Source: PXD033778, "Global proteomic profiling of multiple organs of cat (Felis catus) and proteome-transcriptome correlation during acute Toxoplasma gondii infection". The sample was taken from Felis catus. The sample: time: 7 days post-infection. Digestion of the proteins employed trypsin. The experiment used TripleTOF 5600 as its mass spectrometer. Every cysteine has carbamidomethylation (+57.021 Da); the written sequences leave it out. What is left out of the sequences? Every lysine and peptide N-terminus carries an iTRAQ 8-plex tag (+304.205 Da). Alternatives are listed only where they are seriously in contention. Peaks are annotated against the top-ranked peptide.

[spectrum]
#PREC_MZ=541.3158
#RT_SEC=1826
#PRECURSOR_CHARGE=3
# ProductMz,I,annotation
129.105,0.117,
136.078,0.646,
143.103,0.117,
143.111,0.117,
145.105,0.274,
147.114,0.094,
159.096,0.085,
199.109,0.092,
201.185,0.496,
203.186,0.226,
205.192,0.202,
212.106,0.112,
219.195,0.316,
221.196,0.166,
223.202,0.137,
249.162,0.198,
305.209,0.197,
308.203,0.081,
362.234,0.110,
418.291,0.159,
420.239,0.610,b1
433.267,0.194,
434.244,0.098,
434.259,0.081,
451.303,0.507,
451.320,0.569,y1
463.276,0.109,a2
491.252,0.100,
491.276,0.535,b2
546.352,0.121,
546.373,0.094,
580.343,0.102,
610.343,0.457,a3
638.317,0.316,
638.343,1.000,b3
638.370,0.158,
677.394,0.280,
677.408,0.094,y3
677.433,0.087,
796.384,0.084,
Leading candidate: DAFPPLPEK, 99%
Modifications: only the fixed ones
Molecular formula: C62[13C]14H120N16[15N]2O20
Monoisotopic mass: 1620.9337 Da
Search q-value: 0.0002
Species: Felis catus
Residues whose order the peaks leave open: P4-L6, P7-E8